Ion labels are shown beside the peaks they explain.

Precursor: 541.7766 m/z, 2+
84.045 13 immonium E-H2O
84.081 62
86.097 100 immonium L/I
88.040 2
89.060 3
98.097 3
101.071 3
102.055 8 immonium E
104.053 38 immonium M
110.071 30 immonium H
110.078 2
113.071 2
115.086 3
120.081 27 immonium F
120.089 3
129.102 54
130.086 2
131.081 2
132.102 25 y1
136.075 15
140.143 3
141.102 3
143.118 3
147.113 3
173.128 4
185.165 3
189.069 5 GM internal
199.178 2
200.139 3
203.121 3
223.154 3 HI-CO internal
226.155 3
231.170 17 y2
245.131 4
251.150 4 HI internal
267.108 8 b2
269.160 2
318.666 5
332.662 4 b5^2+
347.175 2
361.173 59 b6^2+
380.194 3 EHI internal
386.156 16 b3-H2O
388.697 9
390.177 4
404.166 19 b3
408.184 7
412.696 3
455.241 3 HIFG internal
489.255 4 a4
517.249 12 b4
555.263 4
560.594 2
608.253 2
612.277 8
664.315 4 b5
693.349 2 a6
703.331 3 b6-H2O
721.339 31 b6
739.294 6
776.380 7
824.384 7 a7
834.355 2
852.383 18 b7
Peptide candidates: {"HEHIFGMVL": "almost certain, 99%"}
Elemental formula: C50H75N13O12S; Calculated monoisotopic mass: 1081.5379 Da; Precursor mass error: +0.7 ppm; Share of listed intensity explained: 64%; Bond coverage: 7 of 8; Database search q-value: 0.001; From protein: Fumarylacetoacetase (FAH, P16930); Protein positions: 222-230; Observed mass: 1081.539 Da; Stretches of unproven order: H1-E2

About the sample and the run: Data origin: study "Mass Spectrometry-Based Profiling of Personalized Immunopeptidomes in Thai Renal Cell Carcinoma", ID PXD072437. Organism(s): Homo sapiens. Tissue pulverised and lysed; HLA class I complexes immunopurified with W6/32 antibody on Protein G; peptides eluted in 10% acetic acid; offline RP-HPLC into 11 pooled fractions; nano LC-MS/MS on Q Exactive, label-free. Recorded for this sample: material: kidney tumour tissue; clinical group: renal cell carcinoma; extract: HLA class I immunopeptides (W6/32 immunoprecipitation); fraction: 7. These peptides were analyzed without prior protease digestion. Note that the instrument was Q Exactive HF.